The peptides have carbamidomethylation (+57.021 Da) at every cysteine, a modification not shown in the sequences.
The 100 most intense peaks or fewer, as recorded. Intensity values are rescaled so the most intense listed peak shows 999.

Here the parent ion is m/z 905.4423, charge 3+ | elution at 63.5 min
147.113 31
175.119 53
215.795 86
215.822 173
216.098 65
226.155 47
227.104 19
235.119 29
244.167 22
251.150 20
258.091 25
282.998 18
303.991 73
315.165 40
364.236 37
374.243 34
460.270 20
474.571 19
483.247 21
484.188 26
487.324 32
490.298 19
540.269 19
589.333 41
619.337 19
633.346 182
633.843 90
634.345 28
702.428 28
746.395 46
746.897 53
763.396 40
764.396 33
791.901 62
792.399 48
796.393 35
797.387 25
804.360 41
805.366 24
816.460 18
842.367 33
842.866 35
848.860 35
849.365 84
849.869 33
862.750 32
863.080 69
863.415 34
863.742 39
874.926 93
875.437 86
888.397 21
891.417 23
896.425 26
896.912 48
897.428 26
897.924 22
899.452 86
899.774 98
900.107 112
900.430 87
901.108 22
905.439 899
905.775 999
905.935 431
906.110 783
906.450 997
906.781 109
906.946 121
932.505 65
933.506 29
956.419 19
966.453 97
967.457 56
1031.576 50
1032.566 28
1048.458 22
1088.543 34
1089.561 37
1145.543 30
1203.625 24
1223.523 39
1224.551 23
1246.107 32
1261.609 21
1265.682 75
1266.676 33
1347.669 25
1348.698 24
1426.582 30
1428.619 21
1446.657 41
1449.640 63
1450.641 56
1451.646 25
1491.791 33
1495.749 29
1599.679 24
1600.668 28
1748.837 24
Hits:
  KPEAGGPEAEPCPEPHVEALETLTR | 98%
Formula: C116H184N32O41S
Calculated monoisotopic mass: 2713.3017 Da
Source protein: WD repeat-containing protein 91 (WDR91, Q2HJE1)
Position in protein: 354-378
Species: Bos taurus
Observed mass: 2713.305 Da
Fragment ions:
175.119  y1
490.298  y4
619.337  y5
932.505  y8
1031.576  y9
1265.682  y11
633.346  y11++
1491.791  y13
746.395  y13++
1748.837  y15
874.926  y15++
226.155  b2
483.247  b5
540.269  b6
966.453  b10
1223.523  b12
1449.640  b14
842.367  b16++
956.419  b18++
1261.609  b24-H2O++
899.452  precursor-H2O+++
899.774  precursor-NH3+++
905.439  precursor+++
484.188  int EPCP
633.843  y11++ isotope
634.345  y11++ 2nd isotope
746.897  y13++ isotope
842.866  b16++ isotope
900.107  precursor-NH3+++ isotope
905.775  precursor+++ isotope
906.110  precursor+++ 2nd isotope
906.450  precursor+++ 3rd isotope
933.506  y8 isotope
967.457  b10 isotope
1266.676  y11 isotope
1450.641  b14 isotope
1451.646  b14 2nd isotope

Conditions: This one is from Bos taurus. Recorded for this sample: material: testes parenchyma. Cleaved with trypsin. Which instrument and fragmentation? Q Exactive and HCD.